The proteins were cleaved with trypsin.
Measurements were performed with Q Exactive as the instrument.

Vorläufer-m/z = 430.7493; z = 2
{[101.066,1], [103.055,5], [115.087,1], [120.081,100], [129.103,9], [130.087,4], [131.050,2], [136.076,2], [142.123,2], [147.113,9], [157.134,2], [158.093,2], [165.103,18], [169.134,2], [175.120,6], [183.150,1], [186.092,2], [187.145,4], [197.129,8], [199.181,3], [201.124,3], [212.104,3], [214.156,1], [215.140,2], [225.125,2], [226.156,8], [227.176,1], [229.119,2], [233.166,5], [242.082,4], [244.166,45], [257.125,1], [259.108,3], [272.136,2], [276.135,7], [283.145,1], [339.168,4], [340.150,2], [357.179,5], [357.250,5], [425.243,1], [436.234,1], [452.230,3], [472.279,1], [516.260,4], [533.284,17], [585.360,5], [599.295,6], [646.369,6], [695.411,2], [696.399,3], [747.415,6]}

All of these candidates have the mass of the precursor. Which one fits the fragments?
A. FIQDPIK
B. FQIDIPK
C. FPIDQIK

B
Matched b and y ions per candidate: 3 for A, 6 for B and 1 for C.

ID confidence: 99%
Interpreted peaks: 120.081 imm F, 129.103 y1-H2O, 130.087 y1-NH3, 147.113 y1, 201.124 int. ID-CO, 226.156 y2-H2O, 229.119 int. ID, 244.166 y2, 259.108 b2-NH3, 276.135 b2, 357.179 int. QID, 357.250 y3, 472.279 y4, 585.360 y5, 695.411 y6-H2O, 696.399 y6-NH3